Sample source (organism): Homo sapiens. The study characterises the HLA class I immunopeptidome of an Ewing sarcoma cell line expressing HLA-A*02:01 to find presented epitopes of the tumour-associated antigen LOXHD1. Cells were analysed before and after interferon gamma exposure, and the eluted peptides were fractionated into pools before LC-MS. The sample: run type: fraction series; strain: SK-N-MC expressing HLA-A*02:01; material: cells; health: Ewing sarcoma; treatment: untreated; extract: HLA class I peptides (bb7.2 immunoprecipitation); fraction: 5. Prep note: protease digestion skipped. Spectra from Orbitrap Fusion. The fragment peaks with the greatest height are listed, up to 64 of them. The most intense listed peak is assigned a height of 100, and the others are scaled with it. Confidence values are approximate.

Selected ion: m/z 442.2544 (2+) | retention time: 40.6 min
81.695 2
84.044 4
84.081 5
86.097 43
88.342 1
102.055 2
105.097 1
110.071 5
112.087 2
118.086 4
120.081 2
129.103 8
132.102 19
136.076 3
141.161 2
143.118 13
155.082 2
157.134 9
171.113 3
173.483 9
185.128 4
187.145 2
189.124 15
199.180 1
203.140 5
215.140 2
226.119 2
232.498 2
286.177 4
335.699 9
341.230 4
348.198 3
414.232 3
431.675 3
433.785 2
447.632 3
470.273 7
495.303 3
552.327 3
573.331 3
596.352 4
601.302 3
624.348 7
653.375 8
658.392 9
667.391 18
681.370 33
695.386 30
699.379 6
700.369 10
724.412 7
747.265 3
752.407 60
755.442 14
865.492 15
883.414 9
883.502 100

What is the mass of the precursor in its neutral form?
882.494 Da, obtained as 2 × (m/z − 1.00728).

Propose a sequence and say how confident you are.
ALREPGAGL
Estimated confidence: high, 99%

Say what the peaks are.
84.044 Imm-E-H2O; 86.097 Imm-L/I; 102.055 Imm-E; 112.087 Imm-R-NH3; 132.102 y1; 155.082 internal-PG; 157.134 a2; 171.113 y2-H2O; 185.128 b2; 189.124 y2; 226.119 internal-PGA; 341.230 b3; 348.198 b7++; 414.232 y5; 470.273 b4; 596.352 a6; 624.348 b6; 667.391 a7; 681.370 y7-H2O; 695.386 b7; 699.379 y7; 724.412 a8; 752.407 b8; 883.502 precursor